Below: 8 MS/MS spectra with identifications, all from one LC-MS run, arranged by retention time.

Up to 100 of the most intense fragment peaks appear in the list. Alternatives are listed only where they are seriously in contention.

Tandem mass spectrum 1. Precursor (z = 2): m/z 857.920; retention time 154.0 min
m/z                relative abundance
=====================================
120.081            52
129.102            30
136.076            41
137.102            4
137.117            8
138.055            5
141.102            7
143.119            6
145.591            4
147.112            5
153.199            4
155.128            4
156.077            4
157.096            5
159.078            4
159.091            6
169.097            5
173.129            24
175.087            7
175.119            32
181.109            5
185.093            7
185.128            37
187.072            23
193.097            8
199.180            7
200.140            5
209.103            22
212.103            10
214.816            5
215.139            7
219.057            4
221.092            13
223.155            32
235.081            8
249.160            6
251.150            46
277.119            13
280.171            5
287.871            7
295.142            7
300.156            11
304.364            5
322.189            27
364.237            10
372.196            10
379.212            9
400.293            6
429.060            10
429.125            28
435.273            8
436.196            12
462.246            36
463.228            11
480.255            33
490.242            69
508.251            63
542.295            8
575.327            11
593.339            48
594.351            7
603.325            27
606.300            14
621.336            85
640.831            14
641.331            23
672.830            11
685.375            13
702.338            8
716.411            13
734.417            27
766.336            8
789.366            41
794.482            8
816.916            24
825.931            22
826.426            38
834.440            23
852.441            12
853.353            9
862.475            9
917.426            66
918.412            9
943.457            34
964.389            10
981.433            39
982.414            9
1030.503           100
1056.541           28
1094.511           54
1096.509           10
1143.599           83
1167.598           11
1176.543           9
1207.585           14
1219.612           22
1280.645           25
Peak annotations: 159.08 (a2), 175.12 (y1), 187.07 (b2), 300.16 (b3), 322.19 (int LAH), 364.24 (int HLI), 379.21 (int GLAH), 435.27 (int LAHL), 436.20 (y4), 480.26 (a5), 490.24 (b5-H2O), 508.25 (b5), 593.34 (a6), 603.33 (b6-H2O), 606.30 (y6), 621.34 (b6), 640.83 (y12-CH4SO^2+), 672.83 (y12^2+), 702.34 (y7-CH4SO), 716.41 (b7-H2O), 734.42 (b7), 766.34 (y7), 789.37 (y8-CH4SO), 853.35 (y8), 862.48 (b8), 917.43 (y9-CH4SO), 964.39 (y9-NH3), 981.43 (y9), 1030.50 (y10-CH4SO), 1094.51 (y10), 1143.60 (y11-CH4SO), 1207.59 (y11)
First choice: EGLAHLIQSC(+57.02)GLGGM(+15.99)R (confidence 0.99)
Modifications: carbamidomethylation on C10 and oxidation on M15
Calculated mass: 1713.8291 Da
Share of listed intensity explained: 51%
Backbone bonds with an ion: 11 of 15
From protein: Solute carrier family 12 member 4 (SLC12A4, Q9UP95)
Protein's organism: Homo sapiens

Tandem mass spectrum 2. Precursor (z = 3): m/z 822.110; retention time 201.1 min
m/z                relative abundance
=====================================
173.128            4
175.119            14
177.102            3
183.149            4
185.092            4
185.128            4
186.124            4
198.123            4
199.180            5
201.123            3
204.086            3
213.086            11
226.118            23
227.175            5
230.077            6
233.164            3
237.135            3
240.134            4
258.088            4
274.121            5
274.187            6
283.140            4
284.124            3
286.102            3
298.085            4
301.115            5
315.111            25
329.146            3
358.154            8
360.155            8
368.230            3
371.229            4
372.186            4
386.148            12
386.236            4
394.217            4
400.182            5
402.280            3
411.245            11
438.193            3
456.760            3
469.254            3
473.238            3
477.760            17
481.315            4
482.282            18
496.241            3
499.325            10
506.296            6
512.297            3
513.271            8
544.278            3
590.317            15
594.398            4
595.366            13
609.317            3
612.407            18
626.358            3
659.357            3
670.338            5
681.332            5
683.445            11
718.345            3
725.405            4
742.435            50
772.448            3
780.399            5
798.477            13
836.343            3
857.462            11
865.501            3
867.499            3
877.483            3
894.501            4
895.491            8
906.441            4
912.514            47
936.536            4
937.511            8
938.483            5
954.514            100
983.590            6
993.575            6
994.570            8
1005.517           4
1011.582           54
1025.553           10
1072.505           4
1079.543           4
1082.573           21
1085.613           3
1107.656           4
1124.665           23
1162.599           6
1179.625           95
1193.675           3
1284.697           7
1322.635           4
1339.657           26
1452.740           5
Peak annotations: 173.13 (int TV-CO), 175.12 (y1), 185.09 (int PD-CO), 185.13 (int LA), 186.12 (b2), 199.18 (int LL-CO), 201.12 (int TV), 213.09 (int PD), 226.12 (int PGA), 227.18 (int LL), 230.08 (int DN), 237.14 (int HV), 274.12 (int IC(+57.02)), 274.19 (y2), 284.12 (int APD), 301.12 (int ADN), 315.11 (int C(+57.02)PG), 329.15 (int DNV), 360.16 (int PDF), 368.23 (b4-H2O), 371.23 (int GTVL), 386.15 (int C(+57.02)PGA), 386.24 (b4), 394.22 (y3-NH3), 400.18 (int ADNV), 411.25 (y3), 456.76 (b9^2+), 469.25 (int FLAH), 473.24 (int PDFL), 477.76 (y8^2+), 481.32 (b5-H2O), 482.28 (y4), 499.33 (b5), 506.30 (b10^2+), 544.28 (int PDFLA), 590.32 (y11^2+), 594.40 (b6-H2O), 595.37 (y5), 612.41 (b6), 670.34 (y12^2+), 681.33 (int PDFLAH), 683.45 (b7), 725.41 (y6-NH3), 742.44 (y6), 798.48 (b8), 857.46 (y7), 894.50 (b9-H2O), 895.49 (b9-NH3), 912.51 (b9), 954.51 (y8), 983.59 (a10), 993.58 (b10-H2O), 994.57 (b10-H2O isotope), 1011.58 (b10), 1025.55 (y9), 1082.57 (y10), 1124.67 (b11), 1162.60 (y11-NH3), 1179.63 (y11), 1284.70 (b12), 1322.64 (y12-NH3), 1339.66 (y12), 1452.74 (y13)
First choice: KGTVLLADNVIC(+57.02)PGAPDFLAHVR selected as M+1 (confidence 0.90)
Modifications: carbamidomethylation on C12
Calculated mass: 2462.3104 Da
Share of listed intensity explained: 85%
Backbone bonds with an ion: 20 of 22
From protein: Catechol O-methyltransferase (COMT, P21964)
Protein's organism: Homo sapiens

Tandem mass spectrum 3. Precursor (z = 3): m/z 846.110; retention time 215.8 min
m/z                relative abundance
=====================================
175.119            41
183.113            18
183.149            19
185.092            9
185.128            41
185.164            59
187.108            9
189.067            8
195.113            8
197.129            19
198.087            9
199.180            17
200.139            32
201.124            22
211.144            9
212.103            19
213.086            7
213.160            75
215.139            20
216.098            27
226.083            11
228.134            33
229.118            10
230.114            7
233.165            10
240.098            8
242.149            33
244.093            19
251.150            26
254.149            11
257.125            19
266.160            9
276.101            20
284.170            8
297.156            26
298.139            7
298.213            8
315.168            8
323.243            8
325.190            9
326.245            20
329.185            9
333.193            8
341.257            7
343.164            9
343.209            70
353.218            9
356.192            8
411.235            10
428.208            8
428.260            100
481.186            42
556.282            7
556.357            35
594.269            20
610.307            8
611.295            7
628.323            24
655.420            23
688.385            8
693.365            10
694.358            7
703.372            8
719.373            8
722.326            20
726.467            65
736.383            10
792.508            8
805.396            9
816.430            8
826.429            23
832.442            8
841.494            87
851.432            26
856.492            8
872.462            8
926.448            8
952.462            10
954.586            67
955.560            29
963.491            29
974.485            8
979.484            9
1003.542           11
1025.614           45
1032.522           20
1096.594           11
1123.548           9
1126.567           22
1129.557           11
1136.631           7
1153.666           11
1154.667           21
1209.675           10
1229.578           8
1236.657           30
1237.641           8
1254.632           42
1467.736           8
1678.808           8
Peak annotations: 175.12 (y1), 254.15 (int PGV), 323.24 (b3-H2O), 329.19 (int VQT), 341.26 (b3), 411.24 (y4-NH3), 428.26 (y4), 556.36 (y5), 610.31 (b10-NH3^2+), 655.42 (y6), 726.47 (y7), 841.49 (y8), 954.59 (y9), 1025.61 (y10), 1123.55 (b9), 1136.63 (y11-NH3), 1153.67 (y11), 1678.81 (b14-NH3)
First choice: KLVQTTYEC(+57.02)LM(+15.99)QAIDAVKPGVR (confidence 0.99)
Modifications: carbamidomethylation on C9 and oxidation on M11
Calculated mass: 2535.3189 Da
Share of listed intensity explained: 28%
Backbone bonds with an ion: 11 of 21
From protein: Methionine aminopeptidase 1 (METAP1, P53582)
Protein's organism: Homo sapiens

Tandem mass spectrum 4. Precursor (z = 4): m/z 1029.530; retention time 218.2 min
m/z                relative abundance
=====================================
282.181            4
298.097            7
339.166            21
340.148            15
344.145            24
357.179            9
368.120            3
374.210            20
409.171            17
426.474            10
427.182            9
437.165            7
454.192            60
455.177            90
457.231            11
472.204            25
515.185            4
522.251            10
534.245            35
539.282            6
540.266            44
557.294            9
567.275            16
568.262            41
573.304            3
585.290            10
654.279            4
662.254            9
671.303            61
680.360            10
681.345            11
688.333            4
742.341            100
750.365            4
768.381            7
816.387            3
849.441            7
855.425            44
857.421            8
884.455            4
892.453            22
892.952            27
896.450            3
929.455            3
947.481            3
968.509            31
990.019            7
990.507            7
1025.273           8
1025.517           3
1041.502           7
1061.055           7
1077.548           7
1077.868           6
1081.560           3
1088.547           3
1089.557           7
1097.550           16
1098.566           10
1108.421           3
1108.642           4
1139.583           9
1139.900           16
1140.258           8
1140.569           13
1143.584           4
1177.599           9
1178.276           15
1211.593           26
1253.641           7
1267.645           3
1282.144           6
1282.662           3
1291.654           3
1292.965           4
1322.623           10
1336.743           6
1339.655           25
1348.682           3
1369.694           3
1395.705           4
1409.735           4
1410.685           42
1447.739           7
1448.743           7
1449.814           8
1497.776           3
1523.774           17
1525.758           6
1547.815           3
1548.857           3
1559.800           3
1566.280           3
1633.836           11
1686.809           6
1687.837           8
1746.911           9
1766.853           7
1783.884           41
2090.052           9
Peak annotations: 298.10 (int C(+57.02)H), 339.17 (b3-H2O), 340.15 (b3-NH3), 344.15 (int IDD), 357.18 (b3), 374.21 (y3), 454.19 (b4-H2O), 455.18 (b4-NH3), 457.23 (int IDDI), 472.20 (b4), 534.25 (y4), 557.29 (a5), 567.28 (b5-H2O), 568.26 (b5-NH3), 573.30 (int PYLAQ), 585.29 (b5), 654.28 (y5-NH3), 671.30 (y5), 680.36 (b6-H2O), 681.35 (b6-NH3), 742.34 (y6), 768.38 (b7-NH3), 855.43 (y7), 892.45 (y15^2+), 892.95 (y15^2+ isotope), 968.51 (y8), 1025.52 (b10-NH3), 1077.55 (y28^3+), 1097.55 (y9), 1139.58 (y30^3+), 1211.59 (y10), 1291.65 (y34^3+), 1322.62 (y11-NH3), 1339.66 (y11), 1410.69 (y12), 1523.77 (y13), 1766.85 (y15-NH3), 1783.88 (y15)
First choice: QIDDILSVASVRPAVLQVEC(+57.02)HPYLAQNELIAHC(+57.02)QAR selected as M+1 (confidence 0.85); something unlisted (confidence 0.15)
Modifications: carbamidomethylation on C20 and carbamidomethylation on C33
Calculated mass: 4113.0888 Da
Share of listed intensity explained: 68%
Backbone bonds with an ion: 18 of 35
From protein: Aldo-keto reductase family 1 member A1 (AKR1A1, P14550)
Protein's organism: Homo sapiens

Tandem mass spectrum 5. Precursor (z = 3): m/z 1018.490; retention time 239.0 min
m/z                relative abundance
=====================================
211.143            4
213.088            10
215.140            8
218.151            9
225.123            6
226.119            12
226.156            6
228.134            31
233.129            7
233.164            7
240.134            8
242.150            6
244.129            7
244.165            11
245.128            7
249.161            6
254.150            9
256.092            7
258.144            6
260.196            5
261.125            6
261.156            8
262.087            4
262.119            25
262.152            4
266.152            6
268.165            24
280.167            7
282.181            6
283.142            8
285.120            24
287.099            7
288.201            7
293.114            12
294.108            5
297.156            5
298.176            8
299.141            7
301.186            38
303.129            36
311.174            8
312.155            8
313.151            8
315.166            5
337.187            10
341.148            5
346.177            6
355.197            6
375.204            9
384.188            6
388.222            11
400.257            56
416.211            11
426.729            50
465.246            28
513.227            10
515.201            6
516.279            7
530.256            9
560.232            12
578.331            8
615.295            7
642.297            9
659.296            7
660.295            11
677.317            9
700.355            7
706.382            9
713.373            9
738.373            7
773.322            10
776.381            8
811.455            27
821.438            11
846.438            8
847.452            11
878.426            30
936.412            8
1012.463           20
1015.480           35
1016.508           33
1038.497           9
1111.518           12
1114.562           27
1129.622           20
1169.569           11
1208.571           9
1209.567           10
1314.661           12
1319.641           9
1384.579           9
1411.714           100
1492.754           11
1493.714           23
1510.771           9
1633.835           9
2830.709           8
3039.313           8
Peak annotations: 226.16 (y2-H2O), 244.17 (y2), 254.15 (int VGP), 258.14 (y5^2+), 280.17 (int PSI-H2O), 285.12 (b3-H2O), 287.10 (int DGN), 298.18 (int PSI), 301.19 (y3), 303.13 (b3), 311.17 (int NVP), 375.20 (int INF), 400.26 (y4), 416.21 (b4), 513.23 (b5-NH3), 530.26 (b5), 660.30 (b6-NH3), 677.32 (b6), 878.43 (y8), 1012.46 (p-NH3^3+), 1015.48 (y9), 1114.56 (y10), 1169.57 (b10), 1314.66 (y12), 1411.71 (y13), 1492.75 (y14-H2O), 1510.77 (y14)
First choice: STNINFYEISSDGNVPSIVHSFEDVGPK selected as M+1 (confidence 0.85); something unlisted (confidence 0.15)
Modifications: none
Calculated mass: 3051.4462 Da
Share of listed intensity explained: 42%
Backbone bonds with an ion: 15 of 27
From protein: Integrin alpha-2 (ITGA2, P17301)
Protein's organism: Homo sapiens

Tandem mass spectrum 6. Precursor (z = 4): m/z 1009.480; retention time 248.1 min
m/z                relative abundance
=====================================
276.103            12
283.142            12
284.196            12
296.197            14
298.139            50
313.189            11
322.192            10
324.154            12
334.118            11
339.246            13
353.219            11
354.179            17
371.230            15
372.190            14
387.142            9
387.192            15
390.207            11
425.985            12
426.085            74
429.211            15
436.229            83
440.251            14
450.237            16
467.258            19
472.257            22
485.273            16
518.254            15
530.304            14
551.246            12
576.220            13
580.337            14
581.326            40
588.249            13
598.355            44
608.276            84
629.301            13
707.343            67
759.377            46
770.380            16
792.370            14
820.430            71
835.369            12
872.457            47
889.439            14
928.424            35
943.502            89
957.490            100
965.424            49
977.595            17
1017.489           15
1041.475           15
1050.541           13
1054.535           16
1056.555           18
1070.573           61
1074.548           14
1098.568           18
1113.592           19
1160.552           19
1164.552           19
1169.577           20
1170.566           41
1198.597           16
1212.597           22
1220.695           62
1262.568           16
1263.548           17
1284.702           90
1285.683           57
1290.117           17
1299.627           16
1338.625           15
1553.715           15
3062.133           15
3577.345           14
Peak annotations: 298.14 (int PEA), 322.19 (y2), 324.15 (int PPE), 354.18 (y6^2+), 372.19 (b3-H2O), 390.21 (b3), 429.21 (int LEW), 436.23 (y3), 576.22 (int WM(+15.99)QN), 608.28 (y5), 707.34 (y6), 820.43 (y7), 957.49 (y8), 965.42 (b7), 1070.57 (y9), 1262.57 (b10), 1290.12 (y22^2+), 1553.72 (b13)
First choice: FLEWM(+15.99)QNPEAPPPPEPTWEEQQTSVLHLVGDNFR (confidence 0.90)
Modifications: oxidation on M5
Calculated mass: 4033.8945 Da
Share of listed intensity explained: 35%
Backbone bonds with an ion: 12 of 33
From protein: Protein disulfide-isomerase A5 (PDIA5, Q14554)
Protein's organism: Homo sapiens

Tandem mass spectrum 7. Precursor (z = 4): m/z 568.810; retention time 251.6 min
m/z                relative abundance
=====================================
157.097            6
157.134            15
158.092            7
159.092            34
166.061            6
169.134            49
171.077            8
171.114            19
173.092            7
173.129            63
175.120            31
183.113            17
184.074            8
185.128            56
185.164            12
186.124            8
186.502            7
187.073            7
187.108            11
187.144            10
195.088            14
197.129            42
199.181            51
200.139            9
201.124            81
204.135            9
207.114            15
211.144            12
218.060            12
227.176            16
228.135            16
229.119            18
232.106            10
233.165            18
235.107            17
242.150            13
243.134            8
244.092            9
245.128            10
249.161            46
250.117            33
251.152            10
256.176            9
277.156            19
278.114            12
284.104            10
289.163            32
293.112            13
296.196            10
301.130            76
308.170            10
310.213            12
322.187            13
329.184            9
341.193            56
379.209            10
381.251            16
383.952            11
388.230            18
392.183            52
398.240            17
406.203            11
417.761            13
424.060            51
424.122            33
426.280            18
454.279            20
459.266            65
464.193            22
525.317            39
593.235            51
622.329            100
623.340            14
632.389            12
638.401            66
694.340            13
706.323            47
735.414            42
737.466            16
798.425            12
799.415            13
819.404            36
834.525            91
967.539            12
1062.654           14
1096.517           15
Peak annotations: 186.12 (y2-H2O), 187.11 (y2-NH3), 204.14 (y2), 301.13 (b2), 308.17 (int IHG), 310.21 (int LPV), 322.19 (int AIH), 341.19 (y3), 379.21 (int AIHG), 381.25 (int PVLA), 392.18 (int YID), 417.76 (y8^2+), 454.28 (y4), 464.19 (b3), 525.32 (y5), 593.24 (b4), 638.40 (y6), 706.32 (b5), 737.47 (y7), 819.40 (b6), 834.53 (y8), 1096.52 (b8)
First choice: YHYELLNYIDLPVLAIHGK selected as M+1 (confidence 0.90)
Modifications: none
Calculated mass: 2270.2099 Da
Share of listed intensity explained: 33%
Backbone bonds with an ion: 13 of 18
From protein: ATP-dependent RNA helicase DDX18 (DDX18, Q9NVP1)
Protein's organism: Homo sapiens

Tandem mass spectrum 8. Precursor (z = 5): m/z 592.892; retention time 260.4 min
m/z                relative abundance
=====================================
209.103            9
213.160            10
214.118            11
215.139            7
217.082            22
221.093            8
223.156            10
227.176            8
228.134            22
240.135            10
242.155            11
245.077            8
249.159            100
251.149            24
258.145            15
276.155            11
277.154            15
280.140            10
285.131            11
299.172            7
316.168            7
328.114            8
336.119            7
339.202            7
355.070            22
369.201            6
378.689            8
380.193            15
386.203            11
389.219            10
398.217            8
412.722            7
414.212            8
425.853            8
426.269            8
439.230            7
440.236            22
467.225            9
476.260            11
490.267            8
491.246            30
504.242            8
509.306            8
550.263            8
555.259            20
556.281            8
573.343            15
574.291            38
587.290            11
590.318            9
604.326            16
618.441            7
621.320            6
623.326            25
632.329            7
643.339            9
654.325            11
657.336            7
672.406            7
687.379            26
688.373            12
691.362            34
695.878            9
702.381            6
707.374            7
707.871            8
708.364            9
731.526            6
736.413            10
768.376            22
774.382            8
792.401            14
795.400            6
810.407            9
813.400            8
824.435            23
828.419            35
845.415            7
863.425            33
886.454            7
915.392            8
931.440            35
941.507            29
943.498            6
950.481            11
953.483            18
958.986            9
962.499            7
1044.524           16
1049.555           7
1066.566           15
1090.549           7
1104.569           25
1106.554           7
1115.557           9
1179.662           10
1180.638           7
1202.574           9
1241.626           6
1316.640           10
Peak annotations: 249.16 (a2), 258.15 (y2-H2O), 276.16 (y2), 277.15 (b2), 280.14 (int AAH), 316.17 (b3-H2O), 336.12 (int YGD), 380.19 (int ELH), 386.20 (y3-H2O), 398.22 (int LHF), 414.21 (int HYL), 467.23 (int SELH), 491.25 (y4), 604.33 (y5), 621.32 (y10^2+), 691.36 (y6), 810.41 (y7-H2O), 828.42 (y7), 941.51 (y8), 950.48 (y16-NH3^2+), 958.99 (y16^2+), 1104.57 (y9), 1241.63 (y10)
First choice: LYGDESELHFWTVAAHYLHSLSQEK (confidence 0.90)
Modifications: none
Calculated mass: 2959.4141 Da
Share of listed intensity explained: 32%
Backbone bonds with an ion: 10 of 24
From protein: WD repeat-containing protein 11 (WDR11, Q9BZH6)
Protein's organism: Homo sapiens

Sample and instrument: The sample derives from Homo sapiens. Conditions of this sample: material: eutopic endometrial stromal cells; clinical group: control (no endometriosis); method: SILAC spike-in standard, Q Exactive LC-MS/MS. The proteins were cleaved with trypsin. How were the ions fragmented? By HCD.